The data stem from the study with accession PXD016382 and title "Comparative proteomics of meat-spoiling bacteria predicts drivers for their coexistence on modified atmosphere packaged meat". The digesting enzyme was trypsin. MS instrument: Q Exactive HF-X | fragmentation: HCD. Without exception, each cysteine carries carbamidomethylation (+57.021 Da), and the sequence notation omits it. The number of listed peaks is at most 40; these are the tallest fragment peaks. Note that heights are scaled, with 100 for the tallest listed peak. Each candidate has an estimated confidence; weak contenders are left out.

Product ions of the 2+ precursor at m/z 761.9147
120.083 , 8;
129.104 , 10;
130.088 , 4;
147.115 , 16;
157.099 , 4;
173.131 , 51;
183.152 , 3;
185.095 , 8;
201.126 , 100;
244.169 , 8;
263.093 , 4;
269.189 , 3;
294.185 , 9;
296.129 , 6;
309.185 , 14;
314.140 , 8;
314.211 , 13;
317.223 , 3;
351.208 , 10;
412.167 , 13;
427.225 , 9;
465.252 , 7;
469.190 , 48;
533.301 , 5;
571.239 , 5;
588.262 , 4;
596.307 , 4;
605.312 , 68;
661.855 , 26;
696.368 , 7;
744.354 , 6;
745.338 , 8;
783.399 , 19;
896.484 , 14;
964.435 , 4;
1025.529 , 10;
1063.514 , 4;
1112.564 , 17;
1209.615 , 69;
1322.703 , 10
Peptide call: TVLPSELSYSEAVK
ID confidence: almost certain
Elemental formula: C68H111N15O24
Monoisotopic mass: 1521.7926 Da
Precursor error: +14.6 ppm
Explained intensity: 75%
Protein: Homoserine kinase (thrB, A0AAW9K879)
Taxon: Carnobacterium maltaromaticum
Measured neutral mass: 1521.815 Da
Fragment matches:
120.083 , 8 unknown;
129.104 , 10 y1-18;
130.088 , 4 y1-17;
147.115 , 16 y1;
157.099 , 4 int. PS-28;
173.131 , 51 a2;
183.152 , 3 unknown;
185.095 , 8 int. PS;
201.126 , 100 b2;
244.169 , 8 unknown;
263.093 , 4 unknown;
269.189 , 3 unknown;
294.185 , 9 unknown;
296.129 , 6 int. PSE-18;
309.185 , 14 unknown;
314.140 , 8 int. PSE;
314.211 , 13 b3;
317.223 , 3 y3;
351.208 , 10 unknown;
412.167 , 13 unknown;
427.225 , 9 int. LPSE;
465.252 , 7 unknown;
469.190 , 48 unknown;
533.301 , 5 y5;
571.239 , 5 unknown;
588.262 , 4 unknown;
596.307 , 4 y11-18(2+);
605.312 , 68 y11(2+);
661.855 , 26 y12(2+);
696.368 , 7 y6;
744.354 , 6 unknown;
745.338 , 8 unknown;
783.399 , 19 y7;
896.484 , 14 y8;
964.435 , 4 unknown;
1025.529 , 10 y9;
1063.514 , 4 unknown;
1112.564 , 17 y10;
1209.615 , 69 y11;
1322.703 , 10 y12